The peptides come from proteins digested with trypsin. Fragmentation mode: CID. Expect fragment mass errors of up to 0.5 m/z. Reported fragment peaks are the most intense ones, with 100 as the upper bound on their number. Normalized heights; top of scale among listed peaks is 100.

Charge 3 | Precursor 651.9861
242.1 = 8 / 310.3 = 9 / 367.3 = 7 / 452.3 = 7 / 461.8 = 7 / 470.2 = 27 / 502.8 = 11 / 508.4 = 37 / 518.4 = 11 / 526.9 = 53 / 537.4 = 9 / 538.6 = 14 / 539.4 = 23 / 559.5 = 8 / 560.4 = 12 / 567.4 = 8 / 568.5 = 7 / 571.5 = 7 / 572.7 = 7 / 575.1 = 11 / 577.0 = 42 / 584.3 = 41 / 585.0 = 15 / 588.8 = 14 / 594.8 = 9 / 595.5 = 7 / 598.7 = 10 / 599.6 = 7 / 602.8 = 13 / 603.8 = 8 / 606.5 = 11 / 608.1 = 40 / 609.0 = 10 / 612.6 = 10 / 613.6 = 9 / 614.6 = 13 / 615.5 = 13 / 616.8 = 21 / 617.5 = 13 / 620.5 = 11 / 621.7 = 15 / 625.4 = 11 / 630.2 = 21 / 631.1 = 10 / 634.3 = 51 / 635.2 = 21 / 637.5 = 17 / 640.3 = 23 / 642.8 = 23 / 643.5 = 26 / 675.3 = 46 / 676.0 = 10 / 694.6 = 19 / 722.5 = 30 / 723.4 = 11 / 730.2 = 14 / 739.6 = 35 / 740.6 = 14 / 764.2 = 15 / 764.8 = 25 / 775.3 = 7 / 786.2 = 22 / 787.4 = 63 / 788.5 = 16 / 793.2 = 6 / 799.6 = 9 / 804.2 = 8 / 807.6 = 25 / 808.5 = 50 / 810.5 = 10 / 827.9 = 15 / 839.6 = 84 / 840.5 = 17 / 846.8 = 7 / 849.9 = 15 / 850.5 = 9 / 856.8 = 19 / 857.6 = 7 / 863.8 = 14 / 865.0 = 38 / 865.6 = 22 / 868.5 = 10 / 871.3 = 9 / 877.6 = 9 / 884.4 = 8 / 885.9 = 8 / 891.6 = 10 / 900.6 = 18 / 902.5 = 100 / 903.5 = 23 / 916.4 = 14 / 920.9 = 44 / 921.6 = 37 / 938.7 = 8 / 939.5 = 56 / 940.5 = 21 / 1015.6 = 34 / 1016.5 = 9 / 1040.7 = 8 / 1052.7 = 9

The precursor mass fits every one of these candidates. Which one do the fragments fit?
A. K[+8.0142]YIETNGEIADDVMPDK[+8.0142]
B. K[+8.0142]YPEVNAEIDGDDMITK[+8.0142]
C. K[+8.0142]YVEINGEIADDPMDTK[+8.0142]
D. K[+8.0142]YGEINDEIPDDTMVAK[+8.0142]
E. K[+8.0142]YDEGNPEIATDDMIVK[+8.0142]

Pick B, K[+8.0142]YPEVNAEIDGDDMITK[+8.0142]. b and y ion matches: 6 for A, 21 for B, 6 for C, 9 for D and 7 for E.

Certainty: firm
Matched peaks:
  508.4 y9(2+)
  526.9 b9(2+)
  584.3 b10(2+)
  608.1 y11(2+)
  625.4 b5
  787.4 y7
  788.5 y7 M+1
  810.5 b7
  827.9 y15(2+)
  849.9 b15(2+)
  884.4 y8-18
  900.6 b16(2+) or y16-18(2+)
  902.5 y8
  903.5 y8 M+1
  921.6 b8-18
  939.5 b8
  940.5 b8 M+1
  1015.6 y9
  1016.5 y9 M+1
  1052.7 b9